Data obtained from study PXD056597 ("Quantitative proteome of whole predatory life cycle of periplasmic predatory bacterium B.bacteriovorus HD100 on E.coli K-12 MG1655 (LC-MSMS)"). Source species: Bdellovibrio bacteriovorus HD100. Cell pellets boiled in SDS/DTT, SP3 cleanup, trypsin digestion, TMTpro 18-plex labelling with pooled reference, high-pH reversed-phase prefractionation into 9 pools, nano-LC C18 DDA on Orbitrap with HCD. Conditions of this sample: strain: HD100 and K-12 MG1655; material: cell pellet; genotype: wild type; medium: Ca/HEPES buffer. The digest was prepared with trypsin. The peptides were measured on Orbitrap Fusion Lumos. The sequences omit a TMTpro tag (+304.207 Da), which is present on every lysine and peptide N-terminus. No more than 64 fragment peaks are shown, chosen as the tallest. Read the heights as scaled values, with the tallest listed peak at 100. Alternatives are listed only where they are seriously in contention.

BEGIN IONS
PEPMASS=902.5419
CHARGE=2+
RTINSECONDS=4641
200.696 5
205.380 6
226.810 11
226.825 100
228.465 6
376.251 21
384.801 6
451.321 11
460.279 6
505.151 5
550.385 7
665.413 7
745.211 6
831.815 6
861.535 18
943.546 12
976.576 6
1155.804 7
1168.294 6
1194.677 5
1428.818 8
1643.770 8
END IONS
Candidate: APLEIDPVDVK - 0.99
Modifications: only the fixed ones; Chemical formula: C70[13C]14H140N14[15N]4O24; Precursor error: +3.0 ppm; Explained intensity: 33%; Bonds covered: 6 of 10; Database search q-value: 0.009; Protein match: Solute-binding protein family 3/N-terminal domain-containing protein (Bd0668, Q6MQ19); Protein positions: 449-459; Observed mass: 1803.069 Da
Fragment ions: 376.25 (b1) | 451.32 (y1) | 550.39 (y2) | 665.41 (y3) | 861.54 (y5) | 943.55 (b6) | 976.58 (y6) | 1428.82 (y10)